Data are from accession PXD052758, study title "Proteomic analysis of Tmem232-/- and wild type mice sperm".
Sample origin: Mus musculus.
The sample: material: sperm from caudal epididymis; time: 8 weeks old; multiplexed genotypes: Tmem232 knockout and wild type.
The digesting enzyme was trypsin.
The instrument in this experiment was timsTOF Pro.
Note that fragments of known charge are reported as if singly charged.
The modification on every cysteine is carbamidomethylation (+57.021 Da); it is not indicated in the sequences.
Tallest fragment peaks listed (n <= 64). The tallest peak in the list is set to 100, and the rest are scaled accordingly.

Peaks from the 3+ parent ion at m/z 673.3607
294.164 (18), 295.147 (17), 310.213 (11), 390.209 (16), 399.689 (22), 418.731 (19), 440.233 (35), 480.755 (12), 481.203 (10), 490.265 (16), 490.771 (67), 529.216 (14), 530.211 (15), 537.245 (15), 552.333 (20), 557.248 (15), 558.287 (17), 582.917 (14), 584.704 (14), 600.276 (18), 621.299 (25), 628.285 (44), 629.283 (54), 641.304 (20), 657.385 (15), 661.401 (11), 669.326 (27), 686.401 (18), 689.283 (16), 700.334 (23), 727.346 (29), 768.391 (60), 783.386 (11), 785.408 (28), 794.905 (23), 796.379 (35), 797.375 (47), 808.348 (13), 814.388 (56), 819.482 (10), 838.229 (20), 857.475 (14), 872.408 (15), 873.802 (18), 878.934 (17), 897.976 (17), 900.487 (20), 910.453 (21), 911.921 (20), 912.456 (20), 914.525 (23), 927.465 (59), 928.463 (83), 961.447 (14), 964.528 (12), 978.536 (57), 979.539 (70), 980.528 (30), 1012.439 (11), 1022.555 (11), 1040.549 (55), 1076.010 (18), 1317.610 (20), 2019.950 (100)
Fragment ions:
y5	669.326
y6 +V	768.391
y8 +PI	978.536
b5	529.216
b6 +V	628.285
b7 +V	727.346
b8 +S	814.388
b9 +L	927.465
b10 +I	1040.549
b8-H2O	796.379
b9-NH3	910.453
b10-H2O	1022.555
PIV internal	310.213
y8 13C	979.539
Proposed sequence: NHYGGVVSLIPIVLDFM[+15.9949]K (0.90)
Formula: C94H148N22O25S
Protein: Sperm acrosome-associated protein 9 (Spaca9, Q7TPM5)
Observed mass: 2017.060 Da